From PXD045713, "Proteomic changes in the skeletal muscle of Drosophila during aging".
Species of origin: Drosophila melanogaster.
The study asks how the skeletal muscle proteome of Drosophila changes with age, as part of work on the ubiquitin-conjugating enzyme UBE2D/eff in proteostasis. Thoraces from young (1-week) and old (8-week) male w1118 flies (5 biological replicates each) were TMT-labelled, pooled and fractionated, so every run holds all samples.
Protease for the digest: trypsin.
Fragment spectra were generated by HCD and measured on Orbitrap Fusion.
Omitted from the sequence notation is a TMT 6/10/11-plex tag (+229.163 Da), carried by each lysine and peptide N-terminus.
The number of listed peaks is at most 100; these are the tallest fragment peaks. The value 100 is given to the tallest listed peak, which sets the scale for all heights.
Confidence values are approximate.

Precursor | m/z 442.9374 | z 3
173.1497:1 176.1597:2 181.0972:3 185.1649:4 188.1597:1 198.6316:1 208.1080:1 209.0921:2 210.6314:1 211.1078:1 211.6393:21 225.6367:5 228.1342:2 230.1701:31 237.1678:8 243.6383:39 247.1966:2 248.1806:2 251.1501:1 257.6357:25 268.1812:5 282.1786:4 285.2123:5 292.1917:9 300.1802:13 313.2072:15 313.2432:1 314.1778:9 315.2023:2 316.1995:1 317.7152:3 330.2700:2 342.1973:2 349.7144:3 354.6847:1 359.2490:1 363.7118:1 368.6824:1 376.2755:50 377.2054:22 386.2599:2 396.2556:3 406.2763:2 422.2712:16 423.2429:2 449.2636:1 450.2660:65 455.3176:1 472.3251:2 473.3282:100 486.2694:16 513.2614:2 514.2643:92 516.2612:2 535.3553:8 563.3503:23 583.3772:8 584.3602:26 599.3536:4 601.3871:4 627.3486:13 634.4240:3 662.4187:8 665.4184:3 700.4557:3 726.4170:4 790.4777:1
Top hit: M[+15.9949]HLVQPK
Reliability: 99%
Mass error: +0.6 ppm; Cleavages seen: 6 of 6; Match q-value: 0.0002; Protein's organism: Drosophila melanogaster; Residues the ladder does not order: none
Fragment annotation:
376.2755,y1
473.3282,y2
237.1678,y2++
601.3871,y3
700.4557,y4
377.2054,b1
514.2643,b2
257.6357,b2++
627.3486,b3
314.1778,b3++
726.4170,b4
363.7118,b4++
359.2490,y1-NH3
455.3176,y2-H2O
583.3772,y3-H2O
584.3602,y3-NH3
450.2660,b2-CH4SO
563.3503,b3-CH4SO
662.4187,b4-CH4SO
790.4777,b5-CH4SO
486.2694,a2
599.3536,a3
228.1342,int VQ
251.1501,int HL
230.1701,tag ion